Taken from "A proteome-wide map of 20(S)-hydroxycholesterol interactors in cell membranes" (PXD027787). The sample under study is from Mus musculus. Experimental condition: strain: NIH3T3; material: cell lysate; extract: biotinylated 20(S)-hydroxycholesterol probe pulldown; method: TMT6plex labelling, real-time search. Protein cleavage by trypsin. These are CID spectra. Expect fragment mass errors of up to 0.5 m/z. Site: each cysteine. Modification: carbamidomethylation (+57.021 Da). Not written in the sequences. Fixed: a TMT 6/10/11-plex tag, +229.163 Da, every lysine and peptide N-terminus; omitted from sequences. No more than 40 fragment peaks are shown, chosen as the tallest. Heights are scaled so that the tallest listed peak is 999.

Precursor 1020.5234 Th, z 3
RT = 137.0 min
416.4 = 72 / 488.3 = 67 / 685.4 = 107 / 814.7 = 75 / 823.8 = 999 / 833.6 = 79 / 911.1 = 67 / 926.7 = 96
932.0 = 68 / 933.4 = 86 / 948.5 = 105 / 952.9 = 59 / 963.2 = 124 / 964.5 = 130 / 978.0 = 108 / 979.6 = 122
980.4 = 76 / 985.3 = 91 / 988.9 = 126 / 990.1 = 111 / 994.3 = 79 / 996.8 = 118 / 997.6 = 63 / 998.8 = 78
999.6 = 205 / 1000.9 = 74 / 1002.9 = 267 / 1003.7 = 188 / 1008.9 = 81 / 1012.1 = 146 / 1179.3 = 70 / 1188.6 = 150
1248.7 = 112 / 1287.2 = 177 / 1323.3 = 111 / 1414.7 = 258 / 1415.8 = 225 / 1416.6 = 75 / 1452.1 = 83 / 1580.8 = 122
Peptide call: ADGIVPETWTDGPKDTSVEDALER, fairly high, 90%
Monoisotopic mass: 3058.5501 Da | Error: -0.6 ppm | From protein: Large ribosomal subunit protein uL24m (Mrpl24, Q9CQ06) | Location: 162-185 | Taxon: Mus musculus | Residues the ladder does not order: A1-V5, P6-D11, G12-D20, A21-R24
Marked peaks:
416.4 = 72 "?" / 488.3 = 67 "y4+" / 685.4 = 107 "b5+" / 814.7 = 75 "?" / 823.8 = 999 "y13++" / 833.6 = 79 "?" / 911.1 = 67 "?" / 926.7 = 96 "?"
932.0 = 68 "?" / 933.4 = 86 "?" / 948.5 = 105 "?" / 952.9 = 59 "?" / 963.2 = 124 "?" / 964.5 = 130 "?" / 978.0 = 108 "?" / 979.6 = 122 "?"
980.4 = 76 "?" / 985.3 = 91 "?" / 988.9 = 126 "?" / 990.1 = 111 "?" / 994.3 = 79 "?" / 996.8 = 118 "?" / 997.6 = 63 "?" / 998.8 = 78 "?"
999.6 = 205 "?" / 1000.9 = 74 "?" / 1002.9 = 267 "?" / 1003.7 = 188 "?" / 1008.9 = 81 "?" / 1012.1 = 146 "b15-H2O++" / 1179.3 = 70 "y19-H2O++" / 1188.6 = 150 "y19++"
1248.7 = 112 "?" / 1287.2 = 177 "?" / 1323.3 = 111 "?" / 1414.7 = 258 "b11+" / 1415.8 = 225 "b11+ M+1" / 1416.6 = 75 "?" / 1452.1 = 83 "?" / 1580.8 = 122 "?"